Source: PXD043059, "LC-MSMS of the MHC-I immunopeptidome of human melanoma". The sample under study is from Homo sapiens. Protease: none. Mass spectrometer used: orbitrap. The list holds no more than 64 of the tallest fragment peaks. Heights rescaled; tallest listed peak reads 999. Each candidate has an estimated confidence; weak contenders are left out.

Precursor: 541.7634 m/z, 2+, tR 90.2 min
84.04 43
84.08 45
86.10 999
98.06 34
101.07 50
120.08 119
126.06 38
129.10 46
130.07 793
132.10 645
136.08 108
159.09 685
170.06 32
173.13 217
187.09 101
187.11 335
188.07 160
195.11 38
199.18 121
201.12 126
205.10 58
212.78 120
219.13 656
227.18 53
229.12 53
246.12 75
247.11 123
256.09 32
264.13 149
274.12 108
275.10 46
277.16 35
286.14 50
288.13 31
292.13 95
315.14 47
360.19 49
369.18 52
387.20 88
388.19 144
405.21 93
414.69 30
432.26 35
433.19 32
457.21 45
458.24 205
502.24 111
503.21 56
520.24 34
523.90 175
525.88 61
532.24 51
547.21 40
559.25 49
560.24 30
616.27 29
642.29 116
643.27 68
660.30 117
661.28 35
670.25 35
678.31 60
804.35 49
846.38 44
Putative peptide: QYLDGTWSL
Posterior probability: 99%
Modified residues: none
Formula: C50H71N11O16
Error: +3.9 ppm
Share of listed intensity explained: 56%
Backbone bonds with an ion: 6 of 8
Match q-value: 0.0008
Protein match: Kinesin-like protein KIF26B (KIF26B, Q2KJY2)
Protein's organism: Homo sapiens
Measured neutral mass: 1081.512 Da
Residues the ladder does not order: Q1-Y2, G5-T6
Peak labels:
84.04 43 imm(Q-NH3)
84.08 45 n/a
86.10 999 imm(L/I)
98.06 34 n/a
101.07 50 a1
120.08 119 n/a
126.06 38 n/a
129.10 46 n/a
130.07 793 n/a
132.10 645 y1
136.08 108 imm(Y)
159.09 685 imm(W)
170.06 32 n/a
173.13 217 n/a
187.09 101 n/a
187.11 335 n/a
188.07 160 n/a
195.11 38 n/a
199.18 121 n/a
201.12 126 y2-H2O
205.10 58 n/a
212.78 120 n/a
219.13 656 y2
227.18 53 n/a
229.12 53 LD internal
246.12 75 n/a
247.11 123 n/a
256.09 32 n/a
264.13 149 a2
274.12 108 b2-H2O
275.10 46 b2-NH3
277.16 35 YL internal
286.14 50 LDG internal
288.13 31 TW internal
292.13 95 b2
315.14 47 n/a
360.19 49 n/a
369.18 52 n/a
387.20 88 b3-H2O
388.19 144 b3-NH3
405.21 93 b3
414.69 30 n/a
432.26 35 n/a
433.19 32 n/a
457.21 45 n/a
458.24 205 n/a
502.24 111 b4-H2O
503.21 56 b4-NH3
520.24 34 b4
523.90 175 n/a
525.88 61 n/a
532.24 51 n/a
547.21 40 n/a
559.25 49 b5-H2O
560.24 30 b5-NH3
616.27 29 n/a
642.29 116 n/a
643.27 68 n/a
660.30 117 b6-H2O
661.28 35 b6-NH3
670.25 35 n/a
678.31 60 b6
804.35 49 n/a
846.38 44 b7-H2O